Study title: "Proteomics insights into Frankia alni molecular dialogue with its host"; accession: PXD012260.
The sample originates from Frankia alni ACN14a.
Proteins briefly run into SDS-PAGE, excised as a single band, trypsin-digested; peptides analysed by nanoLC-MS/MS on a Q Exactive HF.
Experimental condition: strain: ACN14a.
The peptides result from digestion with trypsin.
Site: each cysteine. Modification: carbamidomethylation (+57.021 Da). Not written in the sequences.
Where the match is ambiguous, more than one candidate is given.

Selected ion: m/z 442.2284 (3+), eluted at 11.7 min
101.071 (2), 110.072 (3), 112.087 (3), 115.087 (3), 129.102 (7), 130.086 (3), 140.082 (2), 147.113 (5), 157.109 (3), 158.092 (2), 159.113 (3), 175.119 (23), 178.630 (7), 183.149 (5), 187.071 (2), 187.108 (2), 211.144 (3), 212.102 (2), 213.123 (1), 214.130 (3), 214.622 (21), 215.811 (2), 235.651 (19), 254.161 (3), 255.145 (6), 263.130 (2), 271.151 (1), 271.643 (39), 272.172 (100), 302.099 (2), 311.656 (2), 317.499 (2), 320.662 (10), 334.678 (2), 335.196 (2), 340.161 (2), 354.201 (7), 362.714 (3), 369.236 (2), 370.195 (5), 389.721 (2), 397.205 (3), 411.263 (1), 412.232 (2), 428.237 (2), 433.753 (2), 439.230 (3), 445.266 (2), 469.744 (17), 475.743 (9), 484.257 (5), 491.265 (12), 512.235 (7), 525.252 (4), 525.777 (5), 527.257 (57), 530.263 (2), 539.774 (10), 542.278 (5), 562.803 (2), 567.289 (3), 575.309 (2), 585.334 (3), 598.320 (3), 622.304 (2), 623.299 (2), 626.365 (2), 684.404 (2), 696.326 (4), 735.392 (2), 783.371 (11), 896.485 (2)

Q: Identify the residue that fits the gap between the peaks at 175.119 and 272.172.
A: Spacing 97.053 -> proline (P), residue mass 97.053.

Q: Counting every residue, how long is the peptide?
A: 12 residues.

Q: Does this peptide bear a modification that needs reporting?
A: No modifications to list.

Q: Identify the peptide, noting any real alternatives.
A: GGRRDPIADDPR
ID confidence: secure

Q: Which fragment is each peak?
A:
112.087	R-NH3 immonium
157.109	y1-H2O
158.092	y1-NH3
175.119	y1
183.149	int PI-CO
187.071	int AD
211.144	int PI
214.130	b4++
254.161	y2-H2O
255.145	y2-NH3
263.130	b5-NH3++
271.151	b3
271.643	b5++
272.172	y2
302.099	int ADD
311.656	b6-NH3++
397.205	int DPIA
412.232	b8++
428.237	int RRD
469.744	b9++
512.235	int PIADD
525.252	b5-NH3
527.257	b10++
542.278	b5
622.304	b6-NH3
735.392	b7-NH3